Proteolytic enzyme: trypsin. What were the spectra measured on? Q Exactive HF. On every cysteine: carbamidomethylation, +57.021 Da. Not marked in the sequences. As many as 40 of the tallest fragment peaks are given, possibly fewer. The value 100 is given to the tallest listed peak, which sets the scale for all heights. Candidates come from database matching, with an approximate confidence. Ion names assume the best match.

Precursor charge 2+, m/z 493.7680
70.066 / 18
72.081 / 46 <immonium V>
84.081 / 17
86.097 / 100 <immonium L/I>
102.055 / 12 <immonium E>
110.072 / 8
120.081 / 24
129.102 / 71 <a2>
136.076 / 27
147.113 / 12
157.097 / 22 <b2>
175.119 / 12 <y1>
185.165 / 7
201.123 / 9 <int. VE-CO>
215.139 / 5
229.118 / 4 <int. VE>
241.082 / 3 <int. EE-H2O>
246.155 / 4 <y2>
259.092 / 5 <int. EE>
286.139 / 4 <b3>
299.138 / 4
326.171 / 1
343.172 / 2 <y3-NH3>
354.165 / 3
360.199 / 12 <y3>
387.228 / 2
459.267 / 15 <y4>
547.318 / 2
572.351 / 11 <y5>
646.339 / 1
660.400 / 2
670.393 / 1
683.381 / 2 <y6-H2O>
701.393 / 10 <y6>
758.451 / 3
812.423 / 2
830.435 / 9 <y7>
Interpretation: GVEELVNAR
Chance of being right: 99%
Other possibilities: none
Modified residues: none
Explained intensity: 72%
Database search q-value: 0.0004
Order taken from the database: G1-V2